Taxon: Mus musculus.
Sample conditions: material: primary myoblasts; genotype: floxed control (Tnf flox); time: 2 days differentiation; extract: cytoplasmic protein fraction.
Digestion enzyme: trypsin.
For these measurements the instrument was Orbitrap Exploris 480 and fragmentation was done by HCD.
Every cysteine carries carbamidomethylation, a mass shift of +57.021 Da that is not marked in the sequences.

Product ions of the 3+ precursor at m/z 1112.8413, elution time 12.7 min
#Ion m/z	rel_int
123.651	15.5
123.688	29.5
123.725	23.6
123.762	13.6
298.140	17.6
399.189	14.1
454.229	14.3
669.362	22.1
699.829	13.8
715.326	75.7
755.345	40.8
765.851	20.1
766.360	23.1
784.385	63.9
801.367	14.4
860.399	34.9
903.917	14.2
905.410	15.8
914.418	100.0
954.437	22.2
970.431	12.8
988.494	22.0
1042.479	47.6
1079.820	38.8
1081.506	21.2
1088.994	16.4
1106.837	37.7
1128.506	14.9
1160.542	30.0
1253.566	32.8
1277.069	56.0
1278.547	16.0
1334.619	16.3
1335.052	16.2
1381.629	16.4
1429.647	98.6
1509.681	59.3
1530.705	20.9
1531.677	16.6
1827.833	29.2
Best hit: VPQESKDPAEGN[Deamidated]GAQPEATPGDGDKPEETQEK 90%
Formula: C137H214N38O59 | Monoisotopic mass: 3335.4913 Da | Cleavages seen: 14 of 31 | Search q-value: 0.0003 | Protein: Neutral alpha-glucosidase AB (Ganab, Q8BHN3) | Protein's organism: Mus musculus | Precursor neutral mass: 3335.502 Da | Residues the ladder does not order: P2-E4, S5-K6, P8-E10, G11-N12, G13-A14, P16-E17, P20-D22, G23-D24, P26-K32
Explained peaks: {"y7": 860.399, "y8": 988.494, "y10": 1160.542, "y13": 1429.647, "y13++": 715.326, "y14": 1530.705, "y14++": 765.851, "y15++": 801.367, "y17": 1827.833, "y17++": 914.418, "y20++": 1042.479, "y22++": 1128.506, "y25++": 1277.069, "y31+++": 1079.820, "b4": 454.229, "b6": 669.362, "b7": 784.385, "b10": 1081.506, "b12": 1253.566, "b14": 1381.629, "b15": 1509.681, "b15++": 755.345, "b18++": 903.917, "b19++": 954.437, "b22++": 1088.994, "y17-H2O++": 905.410, "prec-H2O+++": 1106.837, "int(PAE)": 298.140, "int(PEAT)": 399.189, "y14++ iso1": 766.360}